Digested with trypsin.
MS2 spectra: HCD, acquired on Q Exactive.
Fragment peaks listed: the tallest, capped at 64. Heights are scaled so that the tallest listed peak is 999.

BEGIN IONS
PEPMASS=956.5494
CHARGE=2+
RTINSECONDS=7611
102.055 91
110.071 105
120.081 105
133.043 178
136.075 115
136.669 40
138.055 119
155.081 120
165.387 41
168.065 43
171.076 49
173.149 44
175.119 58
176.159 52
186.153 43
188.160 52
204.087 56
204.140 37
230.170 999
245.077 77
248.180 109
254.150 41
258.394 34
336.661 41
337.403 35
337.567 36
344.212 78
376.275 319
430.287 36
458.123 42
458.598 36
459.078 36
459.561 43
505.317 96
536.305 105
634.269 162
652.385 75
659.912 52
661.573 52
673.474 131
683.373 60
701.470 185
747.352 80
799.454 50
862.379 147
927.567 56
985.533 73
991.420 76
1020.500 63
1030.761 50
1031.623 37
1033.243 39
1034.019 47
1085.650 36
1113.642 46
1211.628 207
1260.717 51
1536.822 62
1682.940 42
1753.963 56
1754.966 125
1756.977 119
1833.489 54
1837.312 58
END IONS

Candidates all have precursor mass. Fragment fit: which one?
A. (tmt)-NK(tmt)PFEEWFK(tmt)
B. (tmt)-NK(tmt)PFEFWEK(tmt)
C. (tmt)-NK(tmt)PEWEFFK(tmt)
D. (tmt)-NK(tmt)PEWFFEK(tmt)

D, i.e. (tmt)-NK(tmt)PEWFFEK(tmt). Looking at matched b and y ions, we get 5 for A, 6 for B, 9 for C and 12 for D.

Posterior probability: 0.99
Annotation:
230.17  whole tag
376.28  y1
1211.63  y7
701.47  b2
673.47  a2
120.08  imm. F
505.32  y2
102.06  imm. E
344.21  b1
652.39  y3
985.53  y5
1536.82  b8
927.57  b4
1260.72  b6
799.45  y4
1113.64  b5
1085.65  a5